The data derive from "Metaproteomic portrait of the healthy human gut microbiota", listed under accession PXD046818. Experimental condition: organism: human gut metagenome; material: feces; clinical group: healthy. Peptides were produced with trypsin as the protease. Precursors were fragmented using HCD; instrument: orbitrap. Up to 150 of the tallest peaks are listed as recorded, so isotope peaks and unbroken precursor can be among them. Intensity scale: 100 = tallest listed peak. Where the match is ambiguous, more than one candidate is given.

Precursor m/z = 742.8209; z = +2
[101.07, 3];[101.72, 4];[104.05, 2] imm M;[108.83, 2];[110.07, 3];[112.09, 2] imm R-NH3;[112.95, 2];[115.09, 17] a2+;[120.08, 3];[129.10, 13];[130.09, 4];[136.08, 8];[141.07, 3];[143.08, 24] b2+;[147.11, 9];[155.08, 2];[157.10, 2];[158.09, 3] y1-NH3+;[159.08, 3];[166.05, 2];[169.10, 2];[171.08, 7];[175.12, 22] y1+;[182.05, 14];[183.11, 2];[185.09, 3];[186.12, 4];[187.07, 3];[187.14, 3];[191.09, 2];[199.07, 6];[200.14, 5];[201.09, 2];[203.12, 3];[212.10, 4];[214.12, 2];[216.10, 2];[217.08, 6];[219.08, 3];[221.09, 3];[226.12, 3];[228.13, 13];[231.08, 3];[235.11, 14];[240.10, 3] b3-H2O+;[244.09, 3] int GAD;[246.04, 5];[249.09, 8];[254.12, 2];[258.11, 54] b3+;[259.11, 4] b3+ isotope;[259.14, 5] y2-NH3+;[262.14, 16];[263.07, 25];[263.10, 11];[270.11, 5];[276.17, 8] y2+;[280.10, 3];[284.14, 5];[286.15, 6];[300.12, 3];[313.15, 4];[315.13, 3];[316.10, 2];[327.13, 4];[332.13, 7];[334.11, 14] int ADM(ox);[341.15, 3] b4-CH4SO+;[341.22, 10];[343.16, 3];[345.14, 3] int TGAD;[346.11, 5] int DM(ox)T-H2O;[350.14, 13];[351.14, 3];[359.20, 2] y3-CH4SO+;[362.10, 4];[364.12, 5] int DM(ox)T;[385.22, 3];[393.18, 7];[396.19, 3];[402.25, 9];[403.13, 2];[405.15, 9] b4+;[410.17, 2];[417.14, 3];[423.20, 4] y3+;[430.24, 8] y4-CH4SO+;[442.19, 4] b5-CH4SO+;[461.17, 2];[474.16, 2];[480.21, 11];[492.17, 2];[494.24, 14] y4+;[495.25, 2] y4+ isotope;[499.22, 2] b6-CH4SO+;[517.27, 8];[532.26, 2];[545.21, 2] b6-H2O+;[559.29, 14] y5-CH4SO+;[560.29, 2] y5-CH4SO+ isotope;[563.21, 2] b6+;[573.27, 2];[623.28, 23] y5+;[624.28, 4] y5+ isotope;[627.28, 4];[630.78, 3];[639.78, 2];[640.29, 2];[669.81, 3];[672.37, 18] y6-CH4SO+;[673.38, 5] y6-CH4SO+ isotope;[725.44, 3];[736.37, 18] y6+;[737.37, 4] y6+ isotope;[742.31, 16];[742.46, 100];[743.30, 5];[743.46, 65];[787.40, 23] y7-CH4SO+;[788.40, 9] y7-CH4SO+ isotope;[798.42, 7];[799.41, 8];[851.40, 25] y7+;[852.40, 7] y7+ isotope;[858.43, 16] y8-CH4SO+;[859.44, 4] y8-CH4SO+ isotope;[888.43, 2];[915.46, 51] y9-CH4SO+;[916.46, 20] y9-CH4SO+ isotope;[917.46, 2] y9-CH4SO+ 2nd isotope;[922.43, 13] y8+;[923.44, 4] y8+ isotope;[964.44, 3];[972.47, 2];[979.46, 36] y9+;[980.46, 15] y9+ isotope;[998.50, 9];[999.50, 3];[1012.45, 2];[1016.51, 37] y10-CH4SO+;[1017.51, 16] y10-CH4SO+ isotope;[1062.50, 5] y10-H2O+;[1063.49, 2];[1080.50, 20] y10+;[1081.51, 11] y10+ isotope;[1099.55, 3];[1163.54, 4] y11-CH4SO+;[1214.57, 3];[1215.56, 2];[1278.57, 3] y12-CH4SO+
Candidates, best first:
- AADM(ox)TGADIEAM(ox)TR - 0.99
Calculated monoisotopic mass: 1483.6283 Da
Precursor error: -0.7 ppm
Neutral mass: 1483.627 Da
Residues the ladder does not order: none